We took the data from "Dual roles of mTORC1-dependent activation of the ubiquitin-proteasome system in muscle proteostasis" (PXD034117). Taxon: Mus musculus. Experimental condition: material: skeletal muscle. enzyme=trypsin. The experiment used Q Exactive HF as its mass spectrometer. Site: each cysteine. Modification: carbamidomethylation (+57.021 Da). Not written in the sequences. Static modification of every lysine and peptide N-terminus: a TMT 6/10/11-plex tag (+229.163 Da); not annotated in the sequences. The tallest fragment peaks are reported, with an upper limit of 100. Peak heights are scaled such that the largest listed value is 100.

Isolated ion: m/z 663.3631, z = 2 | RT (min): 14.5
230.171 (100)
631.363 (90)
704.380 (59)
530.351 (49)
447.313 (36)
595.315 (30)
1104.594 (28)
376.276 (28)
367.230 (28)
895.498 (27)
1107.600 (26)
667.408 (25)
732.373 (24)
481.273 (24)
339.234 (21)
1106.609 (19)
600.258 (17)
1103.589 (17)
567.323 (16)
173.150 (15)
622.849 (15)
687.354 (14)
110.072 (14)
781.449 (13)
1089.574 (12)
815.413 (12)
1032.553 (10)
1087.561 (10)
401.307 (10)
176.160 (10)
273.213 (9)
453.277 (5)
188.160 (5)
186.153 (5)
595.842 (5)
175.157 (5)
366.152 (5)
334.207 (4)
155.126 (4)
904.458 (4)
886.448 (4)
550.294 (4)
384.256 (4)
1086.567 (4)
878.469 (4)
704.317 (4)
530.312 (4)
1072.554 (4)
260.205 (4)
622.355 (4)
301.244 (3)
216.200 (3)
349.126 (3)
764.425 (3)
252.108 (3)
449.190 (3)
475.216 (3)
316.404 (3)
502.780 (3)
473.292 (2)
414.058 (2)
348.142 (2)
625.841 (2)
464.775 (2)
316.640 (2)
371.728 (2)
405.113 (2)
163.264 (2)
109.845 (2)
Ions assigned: y1 +K (376.276), y2 +A (447.313), b1 +H (367.230), b2 +N (481.273), b3 +N (595.315), b4 +H (732.373), y3-CH4SO (530.351), y4-CH4SO (667.408), y5-CH4SO (781.449), y6-CH4SO (895.498), b5-CH4SO (815.413), b6-CH4SO (886.448), a1 (339.234), a2 (453.277), a3 (567.323), a4 (704.380), parent-CH4SO 2+ (631.363), int NNH (366.152), Imm-H (110.072), tag ion (230.171)
Assignment: HNNHM(ox)AK (99%)
Mods: oxidation on M5 | Precursor error: +3.1 ppm | Neutral mass: 1324.712 Da | Order not shown by the fragments: none